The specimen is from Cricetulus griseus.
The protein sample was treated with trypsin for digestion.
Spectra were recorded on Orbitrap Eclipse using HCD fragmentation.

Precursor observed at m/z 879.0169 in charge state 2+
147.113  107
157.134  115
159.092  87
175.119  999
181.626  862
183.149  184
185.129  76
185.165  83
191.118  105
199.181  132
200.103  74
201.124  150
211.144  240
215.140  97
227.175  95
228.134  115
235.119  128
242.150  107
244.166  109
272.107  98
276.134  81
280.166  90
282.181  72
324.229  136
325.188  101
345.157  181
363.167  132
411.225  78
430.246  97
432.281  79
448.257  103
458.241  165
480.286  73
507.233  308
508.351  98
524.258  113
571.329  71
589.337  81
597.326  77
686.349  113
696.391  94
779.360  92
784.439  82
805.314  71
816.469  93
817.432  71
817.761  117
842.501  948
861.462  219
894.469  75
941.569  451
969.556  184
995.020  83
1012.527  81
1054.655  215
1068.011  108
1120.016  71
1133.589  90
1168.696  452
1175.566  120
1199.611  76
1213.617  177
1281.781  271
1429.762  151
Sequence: AFGSILNLVPLAESVVK
Est. probability: 99%
Modified residues: none
Monoisotopic mass: 1756.0135 Da
Matched intensity: 36%
Backbone bonds with an ion: 9 of 16
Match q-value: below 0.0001
Neutral mass: 1756.019 Da
Residues whose order the peaks leave open: A1-G3, P10-E13, S14-V16
Peaks accounted for:
mz,ion
147.113,y1
191.118,a2
276.134,b3
282.181,internal-PLA
345.157,b4-H2O
363.167,b4
411.225,internal-PLAE
432.281,y4
458.241,b5-H2O
571.329,b6-H2O
589.337,b6
597.326,internal-PLAESV
686.349,b7-NH3
816.469,b8
842.501,y8
941.569,y9
1054.655,y10
1168.696,y11
1281.781,y12